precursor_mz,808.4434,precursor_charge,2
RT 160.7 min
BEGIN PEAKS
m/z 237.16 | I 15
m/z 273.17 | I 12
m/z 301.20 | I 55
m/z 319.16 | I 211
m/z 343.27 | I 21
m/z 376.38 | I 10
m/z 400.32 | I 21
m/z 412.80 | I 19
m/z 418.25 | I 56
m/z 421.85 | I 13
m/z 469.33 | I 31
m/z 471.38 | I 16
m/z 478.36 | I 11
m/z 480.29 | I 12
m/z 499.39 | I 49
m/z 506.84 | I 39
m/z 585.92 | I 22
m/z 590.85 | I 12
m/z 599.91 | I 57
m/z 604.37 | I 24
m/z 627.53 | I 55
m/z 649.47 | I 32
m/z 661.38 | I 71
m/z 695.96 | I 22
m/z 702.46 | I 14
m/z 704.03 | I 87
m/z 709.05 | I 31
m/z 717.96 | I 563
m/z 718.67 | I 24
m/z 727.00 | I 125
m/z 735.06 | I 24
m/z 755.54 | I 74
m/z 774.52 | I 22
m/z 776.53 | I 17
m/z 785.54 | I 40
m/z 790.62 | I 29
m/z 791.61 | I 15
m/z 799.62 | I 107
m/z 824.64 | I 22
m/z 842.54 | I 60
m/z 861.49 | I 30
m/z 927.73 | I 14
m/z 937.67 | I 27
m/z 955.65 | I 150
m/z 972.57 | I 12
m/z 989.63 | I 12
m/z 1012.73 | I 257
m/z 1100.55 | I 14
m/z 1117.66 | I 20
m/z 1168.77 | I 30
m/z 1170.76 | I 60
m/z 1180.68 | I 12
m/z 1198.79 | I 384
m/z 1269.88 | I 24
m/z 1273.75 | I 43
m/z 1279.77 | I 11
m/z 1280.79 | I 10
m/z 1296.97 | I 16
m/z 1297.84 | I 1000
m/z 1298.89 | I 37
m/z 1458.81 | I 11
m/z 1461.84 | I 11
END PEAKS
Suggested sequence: (+229.16)-LGVQQSLGWVHY
Assignment confidence: 99%
PTMs: a TMT 6/10/11-plex tag on the N-terminus
Error: +0.1 ppm
Bond coverage: 11 of 11
From protein: Cyclin-dependent kinases regulatory subunit 2 (CKS2, P33552)
Position in protein: 46-57
Precursor neutral mass: 1614.872 Da
Residues the ladder does not order: none
Peak labels:
m/z 301.20: y2-H2O
m/z 319.16: y2
m/z 343.27: b1
m/z 400.32: b2
m/z 418.25: y3
m/z 471.38: a3
m/z 499.39: b3
m/z 604.37: y4
m/z 627.53: b4
m/z 661.38: y5
m/z 717.96: b11^2+
m/z 755.54: b5
m/z 774.52: y6
m/z 799.62: p-H2O^2+
m/z 824.64: b6-H2O
m/z 842.54: b6
m/z 861.49: y7
m/z 937.67: b7-H2O
m/z 955.65: b7
m/z 1012.73: b8
m/z 1170.76: a9
m/z 1198.79: b9
m/z 1269.88: a10
m/z 1273.75: y11
m/z 1279.77: b10-H2O
m/z 1297.84: b10
m/z 1298.89: b10 iso1

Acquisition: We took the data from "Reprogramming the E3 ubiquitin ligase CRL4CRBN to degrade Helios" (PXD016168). The sample is from Homo sapiens. Conditions of this sample: run type: fraction series; strain: Jurkat; material: cells; health: T-cell acute lymphoblastic leukemia cell line; time: 4 hours; tmt channels: vehicle (DMSO) x3, ALV1 1 µM, ALV2 1 µM; fraction: 12. The proteins had been digested by trypsin. Fragment spectra were generated by CID and measured on Orbitrap Fusion Lumos. Fragment m/z values are accurate only to about 0.5.